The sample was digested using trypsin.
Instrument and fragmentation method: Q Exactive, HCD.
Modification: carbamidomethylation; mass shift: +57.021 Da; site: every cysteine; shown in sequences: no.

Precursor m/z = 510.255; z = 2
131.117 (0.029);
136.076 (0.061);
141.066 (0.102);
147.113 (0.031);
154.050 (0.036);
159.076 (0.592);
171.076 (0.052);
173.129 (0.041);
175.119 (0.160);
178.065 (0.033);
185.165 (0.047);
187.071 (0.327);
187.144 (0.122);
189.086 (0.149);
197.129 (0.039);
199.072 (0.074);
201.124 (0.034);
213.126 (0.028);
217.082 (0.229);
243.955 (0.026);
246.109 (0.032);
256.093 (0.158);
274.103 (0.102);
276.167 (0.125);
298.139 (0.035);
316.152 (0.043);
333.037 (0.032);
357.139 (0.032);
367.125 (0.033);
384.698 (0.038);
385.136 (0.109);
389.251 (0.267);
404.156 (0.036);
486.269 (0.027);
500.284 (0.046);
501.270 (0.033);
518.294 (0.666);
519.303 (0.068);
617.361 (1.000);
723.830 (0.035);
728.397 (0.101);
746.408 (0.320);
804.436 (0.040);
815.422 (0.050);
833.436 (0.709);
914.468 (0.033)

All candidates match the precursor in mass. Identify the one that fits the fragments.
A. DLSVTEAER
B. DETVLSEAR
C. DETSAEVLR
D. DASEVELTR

D, sequence DASEVELTR. The counts of b and y ions that match are 2 for A, 1 for B, 1 for C and 9 for D.

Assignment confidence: almost certain
Labelled peaks: 175.119 y1; 276.167 y2; 389.251 y3; 518.294 y4; 617.361 y5; 746.408 y6; 833.436 y7; 187.071 b2; 274.103 b3; 500.284 y4-H2O; 501.270 y4-NH3; 728.397 y6-H2O; 815.422 y7-H2O; 256.093 b3-H2O; 385.136 b4-H2O; 159.076 a2; 246.109 a3; 189.086 SE-CO internal; 199.072 SE-H2O internal; 217.082 SE internal; 298.139 SEV-H2O internal; 316.152 SEV internal